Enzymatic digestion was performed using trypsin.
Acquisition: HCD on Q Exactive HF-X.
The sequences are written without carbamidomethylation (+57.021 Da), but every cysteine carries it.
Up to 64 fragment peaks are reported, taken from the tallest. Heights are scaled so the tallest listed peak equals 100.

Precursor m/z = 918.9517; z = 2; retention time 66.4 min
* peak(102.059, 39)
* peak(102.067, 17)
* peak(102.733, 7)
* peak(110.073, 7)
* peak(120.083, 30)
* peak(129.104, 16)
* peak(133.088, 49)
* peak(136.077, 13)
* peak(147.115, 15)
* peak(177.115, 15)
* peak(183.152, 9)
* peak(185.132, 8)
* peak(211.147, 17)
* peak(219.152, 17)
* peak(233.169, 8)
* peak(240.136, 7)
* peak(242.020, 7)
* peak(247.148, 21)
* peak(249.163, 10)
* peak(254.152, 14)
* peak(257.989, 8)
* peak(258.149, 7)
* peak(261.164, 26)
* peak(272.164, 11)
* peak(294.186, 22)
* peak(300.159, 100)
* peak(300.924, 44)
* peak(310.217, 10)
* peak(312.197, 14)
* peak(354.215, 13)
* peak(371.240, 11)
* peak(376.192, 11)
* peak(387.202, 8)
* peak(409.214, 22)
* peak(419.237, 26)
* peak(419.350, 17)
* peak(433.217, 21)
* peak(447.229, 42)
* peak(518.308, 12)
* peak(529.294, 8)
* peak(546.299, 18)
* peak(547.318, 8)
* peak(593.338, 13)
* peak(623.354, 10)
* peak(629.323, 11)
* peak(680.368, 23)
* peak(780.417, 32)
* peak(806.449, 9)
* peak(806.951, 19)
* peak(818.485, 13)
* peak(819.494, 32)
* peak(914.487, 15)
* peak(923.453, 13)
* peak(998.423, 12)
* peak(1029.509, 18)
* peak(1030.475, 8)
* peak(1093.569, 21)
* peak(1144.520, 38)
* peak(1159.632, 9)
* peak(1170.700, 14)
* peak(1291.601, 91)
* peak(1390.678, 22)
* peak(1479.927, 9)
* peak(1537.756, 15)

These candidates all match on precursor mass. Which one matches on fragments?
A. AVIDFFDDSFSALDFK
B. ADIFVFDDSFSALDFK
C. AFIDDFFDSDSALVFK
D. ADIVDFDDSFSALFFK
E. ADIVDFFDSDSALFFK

(B)
Number of matched b and y ions: 9 for A, 12 for B, 4 for C, 3 for D and 4 for E.

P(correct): 0.99
What each peak is:
F immonium	120.083
y1-H2O	129.104
y1	147.115
a3	272.164
y2	294.186
b3	300.159
DIF internal	376.192
y3	409.214
a4	419.237
b4	447.229
a5	518.308
b5	546.299
y5	593.338
y6	680.368
y9	1029.509
y10	1144.520
y11	1291.601
y12	1390.678
y13	1537.756